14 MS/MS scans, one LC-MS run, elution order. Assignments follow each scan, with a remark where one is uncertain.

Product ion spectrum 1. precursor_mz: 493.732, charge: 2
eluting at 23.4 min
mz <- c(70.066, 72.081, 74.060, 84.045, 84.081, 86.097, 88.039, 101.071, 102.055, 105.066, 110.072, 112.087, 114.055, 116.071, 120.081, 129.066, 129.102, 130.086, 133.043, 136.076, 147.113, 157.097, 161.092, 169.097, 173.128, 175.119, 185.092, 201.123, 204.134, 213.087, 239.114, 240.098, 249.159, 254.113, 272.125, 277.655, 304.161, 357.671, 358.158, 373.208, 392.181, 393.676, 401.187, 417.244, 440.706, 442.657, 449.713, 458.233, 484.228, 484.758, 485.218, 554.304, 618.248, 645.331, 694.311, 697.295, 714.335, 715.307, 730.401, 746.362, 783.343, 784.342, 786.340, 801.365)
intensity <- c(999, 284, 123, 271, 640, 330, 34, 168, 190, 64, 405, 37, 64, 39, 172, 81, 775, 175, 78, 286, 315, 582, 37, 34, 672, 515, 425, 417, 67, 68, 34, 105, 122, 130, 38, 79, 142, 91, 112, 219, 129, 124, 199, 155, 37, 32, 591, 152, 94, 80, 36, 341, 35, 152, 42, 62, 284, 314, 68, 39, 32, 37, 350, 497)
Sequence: SPSC[Carbamidomethyl]HLER as its M+1 isotope
Est. probability: 99%
Monoisotopic mass: 984.4447 Da
Share of listed intensity explained: 50%
Protein match: Phosphatidylinositol 4-phosphate 3-kinase C2 domain-containing subunit alpha (Pik3c2a, Q61194)
Position in protein: 315-322
Protein's organism: Mus musculus
Precursor neutral mass: 985.449 Da (M+1 peak)
Fragment ions:
70.066 imm P
84.045 imm E-18
86.097 imm L/I
102.055 imm E
110.072 imm H
112.087 imm R-17
133.043 imm C(cam)
157.097 a2
175.119 y1
185.092 b2
254.113 b3-18
272.125 b3
277.655 y4^2
304.161 y2
357.671 y5^2
392.181 y6-18^2
401.187 y6^2
417.244 y3
440.706 y7-18^2
449.713 y7^2
484.228 precursor-18^2
554.304 y4
714.335 y5
784.342 y6-17
801.365 y6

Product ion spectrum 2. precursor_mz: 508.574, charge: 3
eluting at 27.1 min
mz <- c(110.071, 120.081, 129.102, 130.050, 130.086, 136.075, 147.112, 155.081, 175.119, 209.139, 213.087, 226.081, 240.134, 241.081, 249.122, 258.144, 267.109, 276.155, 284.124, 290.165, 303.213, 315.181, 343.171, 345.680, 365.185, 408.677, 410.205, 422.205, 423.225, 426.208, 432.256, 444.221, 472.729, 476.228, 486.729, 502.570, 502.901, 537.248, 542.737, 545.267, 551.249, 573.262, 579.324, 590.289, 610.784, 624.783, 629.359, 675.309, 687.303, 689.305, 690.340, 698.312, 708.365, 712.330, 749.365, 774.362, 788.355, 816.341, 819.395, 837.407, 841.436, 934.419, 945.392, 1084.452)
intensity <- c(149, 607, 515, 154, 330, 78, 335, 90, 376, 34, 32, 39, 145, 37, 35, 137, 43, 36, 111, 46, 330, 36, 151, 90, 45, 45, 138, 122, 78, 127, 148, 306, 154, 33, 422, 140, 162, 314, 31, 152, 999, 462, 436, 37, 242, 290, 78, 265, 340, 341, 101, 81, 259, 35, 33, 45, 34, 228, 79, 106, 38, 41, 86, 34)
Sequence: RRGETENEEFEK
Est. probability: 90%
Monoisotopic mass: 1522.7012 Da
Share of listed intensity explained: 46%
Precursor neutral mass: 1522.700 Da
Fragment ions:
120.081 imm F
129.102 y1-18
130.086 y1-17
147.112 y1
258.144 y2-18
276.155 y2
343.171 internal-RGE
365.185 b6^2
422.205 b7^2
423.225 y3
444.221 internal-RGET
486.729 b8^2
502.570 precursor-18^3
502.901 precursor-17^3
542.737 b9-17^2
551.249 b9^2
624.783 b10^2
689.305 b11^2
712.330 b6-17

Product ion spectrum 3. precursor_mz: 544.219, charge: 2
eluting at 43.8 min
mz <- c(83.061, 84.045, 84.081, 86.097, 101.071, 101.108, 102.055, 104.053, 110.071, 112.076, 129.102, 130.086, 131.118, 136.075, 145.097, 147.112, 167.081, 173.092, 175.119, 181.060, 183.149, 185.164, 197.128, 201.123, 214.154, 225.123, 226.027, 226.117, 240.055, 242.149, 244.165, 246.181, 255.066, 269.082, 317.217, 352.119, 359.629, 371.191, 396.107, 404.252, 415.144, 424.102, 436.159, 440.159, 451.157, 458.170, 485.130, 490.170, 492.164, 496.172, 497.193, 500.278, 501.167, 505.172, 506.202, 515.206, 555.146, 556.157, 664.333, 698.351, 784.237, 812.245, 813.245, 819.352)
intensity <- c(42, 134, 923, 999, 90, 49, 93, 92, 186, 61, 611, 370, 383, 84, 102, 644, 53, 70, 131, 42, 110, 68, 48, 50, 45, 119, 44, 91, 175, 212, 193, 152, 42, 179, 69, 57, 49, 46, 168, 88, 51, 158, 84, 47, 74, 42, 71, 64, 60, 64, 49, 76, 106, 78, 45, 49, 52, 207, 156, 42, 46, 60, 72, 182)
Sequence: LQEMESAVK, carrying an iron(III) ion in place of three protons (+52.911 Da) at an undetermined site
Est. probability: 90%
Protein match: Myosin-9 (Myh9, Q8VDD5)
Position in protein: 1794-1802
Protein's organism: Mus musculus
Precursor neutral mass: 1086.423 Da
Fragment ions:
84.045 imm E-18
84.081 imm K-17
86.097 imm L/I
101.071 imm Q
101.108 imm K
102.055 imm E
104.053 imm M
129.102 y1-18
130.086 y1-17
147.112 y1
214.154 a2
225.123 b2-17
242.149 b2
246.181 y2
317.217 y3
396.107 a3
404.252 y4
424.102 b3
555.146 b4
664.333 y6

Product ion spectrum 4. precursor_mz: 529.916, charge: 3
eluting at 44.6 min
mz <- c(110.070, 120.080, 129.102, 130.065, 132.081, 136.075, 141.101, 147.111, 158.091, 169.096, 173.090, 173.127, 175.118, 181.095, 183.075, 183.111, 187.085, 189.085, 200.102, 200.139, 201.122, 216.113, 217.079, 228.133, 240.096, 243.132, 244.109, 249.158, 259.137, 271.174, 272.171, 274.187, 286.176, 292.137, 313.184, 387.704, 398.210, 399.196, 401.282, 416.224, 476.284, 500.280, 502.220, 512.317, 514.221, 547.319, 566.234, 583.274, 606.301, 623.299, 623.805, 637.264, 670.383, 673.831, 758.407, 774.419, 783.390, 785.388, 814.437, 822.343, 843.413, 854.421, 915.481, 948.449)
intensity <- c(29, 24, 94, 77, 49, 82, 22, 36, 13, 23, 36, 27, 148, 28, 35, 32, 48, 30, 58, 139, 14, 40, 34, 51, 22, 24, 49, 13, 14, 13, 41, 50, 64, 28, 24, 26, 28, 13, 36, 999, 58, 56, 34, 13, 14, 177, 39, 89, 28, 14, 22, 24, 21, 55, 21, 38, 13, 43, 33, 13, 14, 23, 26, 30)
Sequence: AQYQQDASLPHC[Propionamide]R
Est. probability: 40%
Precursor neutral mass: 1586.726 Da
Fragment ions:
110.070 imm H
136.075 imm Y
158.091 y1-17
175.118 y1
183.075 b2-17
200.102 b2
292.137 y4^2
583.274 y4
783.390 y6
854.421 y7

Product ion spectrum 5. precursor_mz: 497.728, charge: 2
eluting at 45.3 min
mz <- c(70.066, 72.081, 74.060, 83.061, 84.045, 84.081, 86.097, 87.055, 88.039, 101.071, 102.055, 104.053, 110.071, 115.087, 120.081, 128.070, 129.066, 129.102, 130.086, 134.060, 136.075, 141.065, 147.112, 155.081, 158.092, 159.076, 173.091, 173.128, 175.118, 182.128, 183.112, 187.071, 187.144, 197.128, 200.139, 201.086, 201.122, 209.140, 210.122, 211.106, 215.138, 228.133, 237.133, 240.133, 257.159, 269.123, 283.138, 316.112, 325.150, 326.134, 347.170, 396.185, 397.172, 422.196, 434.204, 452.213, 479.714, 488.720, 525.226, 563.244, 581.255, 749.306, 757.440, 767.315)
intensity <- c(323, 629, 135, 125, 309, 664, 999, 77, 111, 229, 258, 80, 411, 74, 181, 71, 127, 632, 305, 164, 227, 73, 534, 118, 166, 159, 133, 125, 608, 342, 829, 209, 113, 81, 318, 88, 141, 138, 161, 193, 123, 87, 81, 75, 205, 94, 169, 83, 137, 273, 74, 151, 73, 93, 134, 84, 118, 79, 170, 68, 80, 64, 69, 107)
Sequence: QVDAESW[Dioxidation]K
Est. probability: 90%
Monoisotopic mass: 993.4403 Da
Share of listed intensity explained: 45%
Protein match: Threonine--tRNA ligase 1, cytoplasmic (Tars1, Q9D0R2)
Position in protein: 91-98
Protein's organism: Mus musculus
Precursor neutral mass: 993.441 Da
Fragment ions:
72.081 imm V
84.045 imm E-18
84.081 imm K-17
88.039 imm D
101.071 a1
102.055 imm E
129.102 y1-18
130.086 y1-17
147.112 y1
200.139 a2
210.122 b2-18
211.106 b2-17
228.133 b2
316.112 internal-DAE
325.150 b3-18
326.134 b3-17
347.170 y2-18
396.185 b4-18
397.172 b4-17
434.204 y3-18
452.213 y3
488.720 precursor-18^2
525.226 b5-18
563.244 y4-18
581.255 y4
749.306 y6-18
767.315 y6

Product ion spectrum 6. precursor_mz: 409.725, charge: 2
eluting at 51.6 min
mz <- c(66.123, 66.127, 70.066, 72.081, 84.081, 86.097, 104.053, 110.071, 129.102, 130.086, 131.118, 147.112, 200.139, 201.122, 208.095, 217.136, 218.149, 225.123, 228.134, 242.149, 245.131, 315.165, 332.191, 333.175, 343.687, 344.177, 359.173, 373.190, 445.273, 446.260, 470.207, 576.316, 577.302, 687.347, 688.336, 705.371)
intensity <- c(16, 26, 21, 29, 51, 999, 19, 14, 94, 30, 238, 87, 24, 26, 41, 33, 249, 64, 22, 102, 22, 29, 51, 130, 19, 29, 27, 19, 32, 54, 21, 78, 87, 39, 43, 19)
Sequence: LQMLN[Deamidated]AK
Est. probability: 98%
Monoisotopic mass: 817.4368 Da
Share of listed intensity explained: 75%
Protein match: Ankyrin repeat and SAM domain-containing protein 3 (Anks3, Q9CZK6)
Position in protein: 644-650
Protein's organism: Mus musculus
Precursor neutral mass: 817.435 Da
Fragment ions:
84.081 imm K-17
86.097 imm L/I
104.053 imm M
129.102 y1-18
130.086 y1-17
147.112 y1
200.139 y2-18
201.122 y2-17
217.136 internal-ML-28
218.149 y2
225.123 b2-17
242.149 b2
245.131 internal-ML
315.165 y3-18
333.175 y3
373.190 b3
446.260 y4
577.302 y5
688.336 y6-17

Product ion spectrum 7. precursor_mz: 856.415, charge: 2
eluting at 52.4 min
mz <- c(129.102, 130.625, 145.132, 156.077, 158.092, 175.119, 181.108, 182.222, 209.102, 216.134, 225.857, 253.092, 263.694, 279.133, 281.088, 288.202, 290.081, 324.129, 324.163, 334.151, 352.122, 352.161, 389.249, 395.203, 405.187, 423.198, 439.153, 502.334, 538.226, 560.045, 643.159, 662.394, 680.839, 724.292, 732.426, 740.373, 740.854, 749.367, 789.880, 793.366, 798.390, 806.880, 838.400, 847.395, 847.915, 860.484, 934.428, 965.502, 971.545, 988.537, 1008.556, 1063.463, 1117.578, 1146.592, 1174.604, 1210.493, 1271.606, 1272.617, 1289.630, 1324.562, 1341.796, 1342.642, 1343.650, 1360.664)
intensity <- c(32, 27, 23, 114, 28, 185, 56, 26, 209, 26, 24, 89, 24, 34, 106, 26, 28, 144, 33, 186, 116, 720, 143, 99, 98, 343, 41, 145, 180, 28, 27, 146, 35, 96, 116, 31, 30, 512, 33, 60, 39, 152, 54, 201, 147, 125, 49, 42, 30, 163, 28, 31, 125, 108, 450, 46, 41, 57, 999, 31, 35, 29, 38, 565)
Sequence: VDHAN[Deamidated]GEQQTEITLR
Est. probability: 99%
Monoisotopic mass: 1710.8173 Da
Share of listed intensity explained: 79%
Protein match: Fermitin family homolog 1 (Fermt1, P59113)
Position in protein: 18-32
Protein's organism: Mus musculus
Precursor neutral mass: 1710.815 Da
Fragment ions:
158.092 y1-17
175.119 y1
181.108 internal-HA-28
209.102 internal-HA
253.092 internal-DH
288.202 y2
324.129 internal-DHA
324.163 a3
334.151 b3-18
352.161 b3
389.249 y3
395.203 a4
405.187 b4-18
423.198 b4
439.153 internal-DHAN[Deamidated]
502.334 y4
538.226 b5
680.839 y12^2
724.292 b7
732.426 y6
740.854 y13-17^2
749.367 y13^2
806.880 y14^2
860.484 y7
988.537 y8
1117.578 y9
1174.604 y10
1210.493 b11
1271.606 y11-18
1272.617 y11-17
1289.630 y11
1342.642 y12-18
1343.650 y12-17
1360.664 y12

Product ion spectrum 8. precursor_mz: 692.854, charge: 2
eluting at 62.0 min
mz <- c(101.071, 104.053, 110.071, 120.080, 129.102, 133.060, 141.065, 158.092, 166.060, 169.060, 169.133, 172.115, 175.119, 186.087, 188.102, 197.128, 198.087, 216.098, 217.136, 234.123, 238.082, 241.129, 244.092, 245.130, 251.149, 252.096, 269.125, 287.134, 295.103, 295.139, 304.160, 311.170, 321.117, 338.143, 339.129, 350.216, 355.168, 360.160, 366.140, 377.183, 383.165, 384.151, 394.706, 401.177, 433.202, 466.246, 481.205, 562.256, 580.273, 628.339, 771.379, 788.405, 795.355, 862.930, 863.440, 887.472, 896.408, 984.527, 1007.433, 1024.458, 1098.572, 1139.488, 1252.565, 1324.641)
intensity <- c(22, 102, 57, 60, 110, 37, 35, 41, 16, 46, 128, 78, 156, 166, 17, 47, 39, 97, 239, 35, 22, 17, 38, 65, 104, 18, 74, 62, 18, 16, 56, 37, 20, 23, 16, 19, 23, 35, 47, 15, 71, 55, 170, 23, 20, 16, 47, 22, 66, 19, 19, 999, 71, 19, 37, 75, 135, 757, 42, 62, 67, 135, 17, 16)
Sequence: ANTNPVPC[Propionamide]GLTAR
Est. probability: 70%
Precursor neutral mass: 1383.693 Da
Fragment ions:
158.092 a2
169.060 b2-17
169.133 internal-PV-28
175.119 y1
186.087 b2
188.102 internal-NT-28
197.128 internal-PV
198.087 internal-NT-18
216.098 internal-NT
269.125 b3-18
287.134 b3
311.170 internal-NPV
383.165 b4-18
384.151 b4-17
394.706 y7^2
401.177 b4
481.205 b5-17
580.273 b6-17
771.379 y7-17
788.405 y7
887.472 y8
984.527 y9
1098.572 y10

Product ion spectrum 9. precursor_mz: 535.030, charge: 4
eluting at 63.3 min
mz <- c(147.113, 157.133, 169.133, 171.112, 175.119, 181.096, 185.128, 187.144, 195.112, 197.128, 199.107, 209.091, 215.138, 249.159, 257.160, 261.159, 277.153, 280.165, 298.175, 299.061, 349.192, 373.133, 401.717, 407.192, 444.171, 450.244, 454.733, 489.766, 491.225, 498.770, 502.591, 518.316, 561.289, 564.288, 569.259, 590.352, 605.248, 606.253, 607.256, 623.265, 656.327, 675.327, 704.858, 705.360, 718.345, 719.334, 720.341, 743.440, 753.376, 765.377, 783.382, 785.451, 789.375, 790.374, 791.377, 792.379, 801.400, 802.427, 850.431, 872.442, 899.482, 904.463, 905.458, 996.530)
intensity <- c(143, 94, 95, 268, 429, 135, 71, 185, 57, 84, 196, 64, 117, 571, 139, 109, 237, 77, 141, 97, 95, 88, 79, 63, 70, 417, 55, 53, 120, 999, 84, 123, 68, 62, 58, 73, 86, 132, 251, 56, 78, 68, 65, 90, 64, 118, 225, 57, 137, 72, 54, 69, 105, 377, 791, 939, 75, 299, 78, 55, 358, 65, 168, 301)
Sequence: LTTLAN[Deamidated]GEAAPTPPPDSEVKK
Est. probability: 85%
Monoisotopic mass: 2136.0950 Da
Share of listed intensity explained: 35%
Protein match: ATP-dependent RNA helicase DDX18 (Ddx18, Q8K363)
Position in protein: 90-110
Protein's organism: Mus musculus
Precursor neutral mass: 2136.091 Da
Fragment ions:
147.113 y1
187.144 a2
197.128 b2-18
215.138 b2
298.175 b3-18
373.133 internal-AN[Deamidated]GE
401.717 y7^2
407.192 internal-PPPD
450.244 y8^2
489.766 y9-18^2
498.770 y9^2
590.352 y5
623.265 internal-PPPDSE
656.327 internal-PDSEVK
753.376 y15-17^2
783.382 b8-18
801.400 b8
802.427 y7
872.442 b9
899.482 y8
996.530 y9

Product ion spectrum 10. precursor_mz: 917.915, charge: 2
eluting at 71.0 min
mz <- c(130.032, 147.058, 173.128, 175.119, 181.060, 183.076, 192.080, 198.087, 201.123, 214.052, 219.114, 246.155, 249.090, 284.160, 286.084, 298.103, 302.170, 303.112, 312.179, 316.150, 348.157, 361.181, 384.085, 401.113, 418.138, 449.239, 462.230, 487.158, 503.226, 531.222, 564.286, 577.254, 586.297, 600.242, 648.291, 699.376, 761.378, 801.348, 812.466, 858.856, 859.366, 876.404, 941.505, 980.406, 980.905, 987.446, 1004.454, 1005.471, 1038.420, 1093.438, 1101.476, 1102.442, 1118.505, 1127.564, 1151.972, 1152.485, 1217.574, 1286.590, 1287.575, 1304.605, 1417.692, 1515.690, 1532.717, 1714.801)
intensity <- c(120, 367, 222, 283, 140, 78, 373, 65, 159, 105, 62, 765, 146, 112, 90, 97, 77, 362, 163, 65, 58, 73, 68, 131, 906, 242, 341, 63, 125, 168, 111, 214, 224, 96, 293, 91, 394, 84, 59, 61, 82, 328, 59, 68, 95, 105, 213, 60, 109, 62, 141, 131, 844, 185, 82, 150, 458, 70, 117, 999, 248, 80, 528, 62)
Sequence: C[Propionamide]QDLSVNQDLADTDAR
Est. probability: 70%
Precursor neutral mass: 1833.815 Da
Fragment ions:
147.058 a1
173.128 internal-LS-28
175.119 y1
201.123 internal-LS
246.155 y2
286.084 b2-17
303.112 b2
316.150 internal-DLS
361.181 y3
401.113 b3-17
418.138 b3
462.230 y4
503.226 a4
531.222 b4
577.254 y5
600.242 b5-18
648.291 y6
761.378 y7
876.404 y8
1004.454 y9
1101.476 y10-17
1118.505 y10
1217.574 y11
1286.590 y12-18
1287.575 y12-17
1304.605 y12
1417.692 y13
1515.690 y14-17
1532.717 y14

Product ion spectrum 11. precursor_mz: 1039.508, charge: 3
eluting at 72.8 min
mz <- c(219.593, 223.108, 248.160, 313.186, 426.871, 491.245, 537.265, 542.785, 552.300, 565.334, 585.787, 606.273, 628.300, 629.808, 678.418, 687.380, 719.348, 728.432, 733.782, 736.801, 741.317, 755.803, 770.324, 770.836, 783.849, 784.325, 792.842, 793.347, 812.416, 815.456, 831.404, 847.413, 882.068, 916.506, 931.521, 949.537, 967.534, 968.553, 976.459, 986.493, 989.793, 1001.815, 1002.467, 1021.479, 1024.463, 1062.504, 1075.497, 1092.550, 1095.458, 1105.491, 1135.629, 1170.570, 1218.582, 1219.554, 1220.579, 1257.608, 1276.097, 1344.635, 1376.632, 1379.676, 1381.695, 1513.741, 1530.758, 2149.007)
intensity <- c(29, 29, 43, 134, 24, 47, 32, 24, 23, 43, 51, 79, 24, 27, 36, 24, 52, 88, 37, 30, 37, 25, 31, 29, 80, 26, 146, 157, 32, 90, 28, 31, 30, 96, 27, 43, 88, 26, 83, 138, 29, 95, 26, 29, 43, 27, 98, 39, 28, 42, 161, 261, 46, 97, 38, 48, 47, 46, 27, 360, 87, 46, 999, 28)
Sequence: LPGPSLISTTPASSSSSNSSSPSPSDTSSHKK as its M+1 isotope
Est. probability: 90%
Monoisotopic mass: 3114.4953 Da
Share of listed intensity explained: 23%
Protein match: Smoothelin (Smtn, Q921U8)
Position in protein: 363-394
Protein's organism: Mus musculus
Precursor neutral mass: 3115.502 Da (M+1 peak)
Fragment ions:
537.265 y10^2
565.334 b6
585.787 y11^2
678.418 b7
687.380 y6
949.537 b10-18
967.534 b10
986.493 y9
1135.629 b12
1170.570 y11
1219.554 y25^2
1257.608 y12
1276.097 y26^2
1344.635 y13

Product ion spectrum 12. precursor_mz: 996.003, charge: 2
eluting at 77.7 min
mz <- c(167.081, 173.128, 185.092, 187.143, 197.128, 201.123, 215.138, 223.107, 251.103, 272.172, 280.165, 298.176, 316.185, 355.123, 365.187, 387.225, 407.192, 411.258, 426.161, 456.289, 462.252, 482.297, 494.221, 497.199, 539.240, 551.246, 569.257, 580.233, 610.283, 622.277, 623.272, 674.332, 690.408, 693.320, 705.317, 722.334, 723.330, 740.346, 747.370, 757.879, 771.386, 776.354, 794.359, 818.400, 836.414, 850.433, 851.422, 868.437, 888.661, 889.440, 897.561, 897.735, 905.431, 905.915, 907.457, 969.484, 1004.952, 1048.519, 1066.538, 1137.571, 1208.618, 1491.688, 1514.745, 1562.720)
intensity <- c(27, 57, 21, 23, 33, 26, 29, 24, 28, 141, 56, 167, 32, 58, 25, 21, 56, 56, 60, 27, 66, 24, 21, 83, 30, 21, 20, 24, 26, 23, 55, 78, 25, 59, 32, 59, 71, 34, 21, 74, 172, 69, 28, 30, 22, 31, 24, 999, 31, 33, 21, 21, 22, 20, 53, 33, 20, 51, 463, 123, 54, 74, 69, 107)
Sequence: LTTLAN[Ammonia-loss]GEAAPTPPPDSEVK
Est. probability: 70%
Precursor neutral mass: 1989.991 Da
Fragment ions:
187.143 a2
197.128 b2-18
215.138 b2
298.176 b3-18
316.185 b3
355.123 internal-AN[Ammonia-loss]GE
407.192 internal-PPPD
411.258 b4-18
462.252 y4
482.297 b5-18
494.221 internal-PPPDS
674.332 y6
771.386 y7
836.414 b9-18
850.433 y8-18
868.437 y8
969.484 y9
1048.519 y10-18
1066.538 y10
1137.571 y11
1208.618 y12
1491.688 y15
1562.720 y16

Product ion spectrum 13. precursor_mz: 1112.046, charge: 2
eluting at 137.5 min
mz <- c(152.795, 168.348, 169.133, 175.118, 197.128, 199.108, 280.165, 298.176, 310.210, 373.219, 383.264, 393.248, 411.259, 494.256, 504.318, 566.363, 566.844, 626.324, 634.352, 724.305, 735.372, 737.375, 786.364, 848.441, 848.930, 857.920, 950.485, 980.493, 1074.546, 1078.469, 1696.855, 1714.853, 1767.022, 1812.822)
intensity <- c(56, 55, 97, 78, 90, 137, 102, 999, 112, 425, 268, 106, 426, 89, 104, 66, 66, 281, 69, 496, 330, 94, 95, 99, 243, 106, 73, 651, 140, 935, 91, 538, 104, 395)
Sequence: TPVLPSGPPIADPWAPSS[Phospho]PTR
Est. probability: 80%
Runners-up: TPVLPSGPPIADPWAPS[Phospho]SPTR (5%)
The peaks do not settle the modification site.
Protein match: Epsin-3 (Epn3, Q91W69)
Position in protein: 370-390
Protein's organism: Mus musculus
Precursor neutral mass: 2222.077 Da
Fragment ions (best match):
169.133 internal-PV-28
175.118 y1
197.128 internal-PV
199.108 b2
280.165 b3-18
298.176 b3
310.210 internal-PVL
373.219 y3
383.264 a4
393.248 b4-18
411.259 b4
494.256 internal-PPIAD
626.324 y6-98
634.352 b7-18
724.305 y6
737.375 y14-98^2
786.364 y14^2
980.493 y9-98
1078.469 y9
1714.853 y17-98
1812.822 y17

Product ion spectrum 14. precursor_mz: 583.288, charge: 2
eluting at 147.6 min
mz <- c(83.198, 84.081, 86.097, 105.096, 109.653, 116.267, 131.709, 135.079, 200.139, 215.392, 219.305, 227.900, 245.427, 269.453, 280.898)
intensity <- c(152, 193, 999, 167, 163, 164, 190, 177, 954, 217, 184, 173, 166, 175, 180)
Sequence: unidentified
Precursor neutral mass: 1164.561 Da

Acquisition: The sample derives from Mus musculus. Experimental condition: strain: Pkd1 flox/flox; Pax8rtTA; TetOCre; material: primary kidney cell culture; extract: anti-Anks3 immunoprecipitate, 75 kDa gel band. The proteins were cleaved with trypsin. MS/MS acquired on Q Exactive Plus.